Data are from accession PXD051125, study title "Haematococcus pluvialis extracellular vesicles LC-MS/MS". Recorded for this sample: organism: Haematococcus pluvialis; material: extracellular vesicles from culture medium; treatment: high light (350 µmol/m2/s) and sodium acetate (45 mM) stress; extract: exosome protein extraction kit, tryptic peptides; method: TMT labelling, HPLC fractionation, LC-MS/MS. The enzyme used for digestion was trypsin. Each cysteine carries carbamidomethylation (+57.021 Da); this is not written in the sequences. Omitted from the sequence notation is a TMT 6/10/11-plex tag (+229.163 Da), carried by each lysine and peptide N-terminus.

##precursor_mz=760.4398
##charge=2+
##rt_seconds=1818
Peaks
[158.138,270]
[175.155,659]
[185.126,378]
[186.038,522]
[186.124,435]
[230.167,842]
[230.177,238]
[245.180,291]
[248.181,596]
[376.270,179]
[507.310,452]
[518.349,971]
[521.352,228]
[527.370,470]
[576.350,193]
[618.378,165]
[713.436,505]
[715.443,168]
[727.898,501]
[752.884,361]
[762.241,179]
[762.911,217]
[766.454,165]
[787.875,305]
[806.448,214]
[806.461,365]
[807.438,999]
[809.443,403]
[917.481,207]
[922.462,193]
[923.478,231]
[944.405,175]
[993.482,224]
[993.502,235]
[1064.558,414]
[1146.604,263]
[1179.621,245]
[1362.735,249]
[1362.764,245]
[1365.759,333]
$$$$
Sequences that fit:
1. ILAADSSDAAK (0.99)
Mods: only the fixed ones | Explained intensity: 31% | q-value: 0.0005 | From protein: Uncharacterized protein (HaLaN_27034, A0A6A0A8T2)
Peak identities: y6+ (807.438) | y3+ (518.349) | tag ion (230.167) | b5+ (713.436) | b3+ (527.370) | y8+ (993.502) | y7+ (922.462) | y1+ (376.270)